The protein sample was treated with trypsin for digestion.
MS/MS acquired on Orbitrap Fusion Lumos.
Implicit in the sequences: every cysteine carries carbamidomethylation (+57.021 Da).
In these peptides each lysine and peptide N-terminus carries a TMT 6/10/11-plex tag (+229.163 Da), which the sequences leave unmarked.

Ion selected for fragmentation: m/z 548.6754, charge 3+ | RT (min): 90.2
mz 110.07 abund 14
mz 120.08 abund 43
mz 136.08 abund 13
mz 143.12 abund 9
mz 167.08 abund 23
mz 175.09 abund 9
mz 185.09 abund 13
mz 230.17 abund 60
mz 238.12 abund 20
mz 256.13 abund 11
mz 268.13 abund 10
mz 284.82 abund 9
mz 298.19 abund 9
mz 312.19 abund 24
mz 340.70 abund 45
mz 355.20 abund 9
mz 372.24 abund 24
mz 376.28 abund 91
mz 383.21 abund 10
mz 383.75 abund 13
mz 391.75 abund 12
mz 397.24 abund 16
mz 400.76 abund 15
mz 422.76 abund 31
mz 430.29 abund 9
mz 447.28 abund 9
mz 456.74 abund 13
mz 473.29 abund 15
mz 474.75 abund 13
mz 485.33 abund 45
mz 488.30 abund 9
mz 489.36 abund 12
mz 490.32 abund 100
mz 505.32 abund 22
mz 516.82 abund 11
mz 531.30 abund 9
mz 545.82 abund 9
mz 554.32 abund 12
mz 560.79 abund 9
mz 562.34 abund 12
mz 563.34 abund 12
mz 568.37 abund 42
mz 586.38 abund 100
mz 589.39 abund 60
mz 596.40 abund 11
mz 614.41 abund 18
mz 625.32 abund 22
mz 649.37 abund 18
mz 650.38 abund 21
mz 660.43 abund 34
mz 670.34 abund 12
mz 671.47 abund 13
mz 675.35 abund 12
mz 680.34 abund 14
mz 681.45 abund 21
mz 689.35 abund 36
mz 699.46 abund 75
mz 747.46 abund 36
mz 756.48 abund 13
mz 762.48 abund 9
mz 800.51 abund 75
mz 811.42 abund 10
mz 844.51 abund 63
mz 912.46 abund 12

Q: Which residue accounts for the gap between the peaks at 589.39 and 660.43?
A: A residue mass of 71.04, that of alanine (A), matches the observed gap of 71.04.

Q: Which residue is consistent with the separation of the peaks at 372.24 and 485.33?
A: gap=113.09; residue=leucine or isoleucine (L/I); residue mass=113.08

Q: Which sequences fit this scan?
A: AALTLTPSAVNK (firm, 99%)

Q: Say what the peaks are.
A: {"y1 +K": 376.28, "y2 +N": 490.32, "y3 +V": 589.39, "y4 +A": 660.43, "y5 +S": 747.46, "y6 +P": 844.51, "y6^2": 422.76, "b2 +AA": 372.24, "b3 +L": 485.33, "b4 +T": 586.38, "b5 +L": 699.46, "b6 +T": 800.51, "y2-NH3": 473.29, "b4-H2O": 568.37, "b5-H2O": 681.45, "a5": 671.47, "PS-H2O internal": 167.08, "PS internal": 185.09, "PSA-H2O internal": 238.12, "PSA internal": 256.13, "LTP internal": 312.19, "PSAV internal": 355.20, "whole tag": 230.17}

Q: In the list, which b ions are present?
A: b2, b3, b4, b5 and b6.

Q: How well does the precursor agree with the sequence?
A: Calculated m/z 548.6747 implies an error of +1.2 ppm.